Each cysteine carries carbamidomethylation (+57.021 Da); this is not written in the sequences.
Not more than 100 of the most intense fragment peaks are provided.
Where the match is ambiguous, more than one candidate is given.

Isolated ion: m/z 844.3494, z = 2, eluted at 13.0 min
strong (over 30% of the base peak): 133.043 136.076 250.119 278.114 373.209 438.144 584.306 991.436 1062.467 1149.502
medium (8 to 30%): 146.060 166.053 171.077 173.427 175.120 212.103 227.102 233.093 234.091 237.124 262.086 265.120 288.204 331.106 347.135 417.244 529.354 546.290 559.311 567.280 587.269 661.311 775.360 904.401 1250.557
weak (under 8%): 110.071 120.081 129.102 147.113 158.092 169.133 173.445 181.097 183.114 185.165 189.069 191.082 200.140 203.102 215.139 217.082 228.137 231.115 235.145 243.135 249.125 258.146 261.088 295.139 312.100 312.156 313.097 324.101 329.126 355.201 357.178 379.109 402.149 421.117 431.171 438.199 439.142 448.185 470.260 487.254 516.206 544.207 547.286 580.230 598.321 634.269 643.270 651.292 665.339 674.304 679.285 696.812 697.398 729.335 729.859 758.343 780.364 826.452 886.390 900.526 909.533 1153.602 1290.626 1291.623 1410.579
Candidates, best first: {"NYCTSASENDEELR": "99%"}
Chemical formula: C66H102N20O30S; Precursor error: +3.0 ppm; Measured neutral mass: 1686.684 Da; Specificity: one end was not made by the enzyme; Order taken from the database: N1-Y2
Identified fragments: 175.120 -> y1, 288.204 -> y2, 417.244 -> y3, 546.290 -> y4, 661.311 -> y5, 775.360 -> y6, 904.401 -> y7, 991.436 -> y8, 1062.467 -> y9, 1149.502 -> y10, 1250.557 -> y11, 1410.579 -> y12, 278.114 -> b2, 438.144 -> b3, 158.092 -> y1-NH3, 886.390 -> y7-H2O, 261.088 -> b2-NH3, 421.117 -> b3-NH3, 250.119 -> a2, 215.139 -> internal-EL-CO, 217.082 -> internal-SE, 234.091 -> internal-CT-CO, 243.135 -> internal-EL, 262.086 -> internal-CT, 324.101 -> internal-YC, 133.043 -> imm C(cam), 136.076 -> imm Y

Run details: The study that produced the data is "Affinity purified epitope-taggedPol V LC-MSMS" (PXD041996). This sample is of Arabidopsis thaliana origin. Experimental condition: strain: T87 cell line; material: cultured cells; genotype: stably expressing 3xFLAG-10xHis-NRPE1 and GFP; extract: anti-FLAG affinity purified Pol V complex; medium: JPL3 medium. Proteins were subjected to digestion with trypsin. Note that the data were acquired on Q Exactive with HCD fragmentation.